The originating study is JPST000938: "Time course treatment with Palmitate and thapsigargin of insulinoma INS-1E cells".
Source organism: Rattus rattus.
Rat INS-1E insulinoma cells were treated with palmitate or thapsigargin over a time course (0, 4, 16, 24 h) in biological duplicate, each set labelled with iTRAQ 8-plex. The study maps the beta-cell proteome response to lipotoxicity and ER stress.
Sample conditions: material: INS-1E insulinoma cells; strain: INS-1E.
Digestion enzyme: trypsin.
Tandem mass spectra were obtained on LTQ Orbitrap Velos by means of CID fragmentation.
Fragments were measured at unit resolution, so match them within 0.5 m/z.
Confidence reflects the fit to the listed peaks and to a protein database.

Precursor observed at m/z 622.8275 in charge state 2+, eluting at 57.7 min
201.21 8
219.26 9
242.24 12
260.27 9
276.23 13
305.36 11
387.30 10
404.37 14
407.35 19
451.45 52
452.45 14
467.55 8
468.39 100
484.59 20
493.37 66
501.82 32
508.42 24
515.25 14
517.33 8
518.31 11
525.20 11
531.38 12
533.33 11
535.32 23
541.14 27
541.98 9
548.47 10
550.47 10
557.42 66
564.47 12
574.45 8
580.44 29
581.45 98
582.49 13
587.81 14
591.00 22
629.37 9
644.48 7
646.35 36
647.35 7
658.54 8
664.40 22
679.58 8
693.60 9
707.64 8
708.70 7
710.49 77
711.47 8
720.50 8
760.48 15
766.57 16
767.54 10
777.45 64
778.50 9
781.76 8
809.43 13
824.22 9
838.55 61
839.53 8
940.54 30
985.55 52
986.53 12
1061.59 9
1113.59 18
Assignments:
260.27  y2
407.35  y3
535.32  y4
664.40  y5
777.45  y6
468.39  b1
581.45  b2
710.49  b3
838.55  b4
985.55  b5
1113.59  b6
242.24  y2-H2O
518.31  y4-NH3
760.48  y6-NH3
582.49  b2 iso1
711.47  b3 iso1
778.50  y6 iso1
839.53  b4 iso1
986.53  b5 iso1
Potential peptides:
* [iTRAQ8plex]-YLEQM[Oxidation]QI (confidence 0.99)
Modified residues: an iTRAQ 8-plex tag on the N-terminus and oxidation on M5
Formula: C48[13C]7H89N12[15N]O17S
Explained intensity: 46%
Bond coverage: 6 of 6
Neutral mass: 1243.640 Da
Order not fixed by the main ion series: none